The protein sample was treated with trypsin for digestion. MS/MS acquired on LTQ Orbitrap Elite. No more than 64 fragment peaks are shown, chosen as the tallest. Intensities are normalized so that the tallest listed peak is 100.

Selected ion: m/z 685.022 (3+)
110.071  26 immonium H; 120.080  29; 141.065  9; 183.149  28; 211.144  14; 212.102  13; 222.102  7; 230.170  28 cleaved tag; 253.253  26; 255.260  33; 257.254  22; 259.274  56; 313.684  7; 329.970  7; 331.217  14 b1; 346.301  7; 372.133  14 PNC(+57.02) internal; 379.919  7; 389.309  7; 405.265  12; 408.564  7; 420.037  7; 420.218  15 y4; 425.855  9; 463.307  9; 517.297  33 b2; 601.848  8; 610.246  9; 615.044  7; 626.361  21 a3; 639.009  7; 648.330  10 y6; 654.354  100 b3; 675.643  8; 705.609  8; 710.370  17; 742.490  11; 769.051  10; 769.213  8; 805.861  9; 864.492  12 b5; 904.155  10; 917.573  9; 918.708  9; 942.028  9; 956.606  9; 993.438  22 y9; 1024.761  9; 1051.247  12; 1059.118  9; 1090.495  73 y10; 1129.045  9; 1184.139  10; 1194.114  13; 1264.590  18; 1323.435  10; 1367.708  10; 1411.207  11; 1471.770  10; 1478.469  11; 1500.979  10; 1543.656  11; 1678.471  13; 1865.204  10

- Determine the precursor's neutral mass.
  Using (m/z − 1.00728) × 3, the mass is 2052.044 Da.

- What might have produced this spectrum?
  (+229.16)-TWHPLVPNC(+57.02)AEVSSAR
Match confidence: confident, 99%
Close rivals: none found

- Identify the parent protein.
  Reelin (MGAL_10B036590, A0A8B6HAQ7), residues 1831 to 1846 (shared; other genes: 1).

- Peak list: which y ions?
  y4, y6, y9 and y10.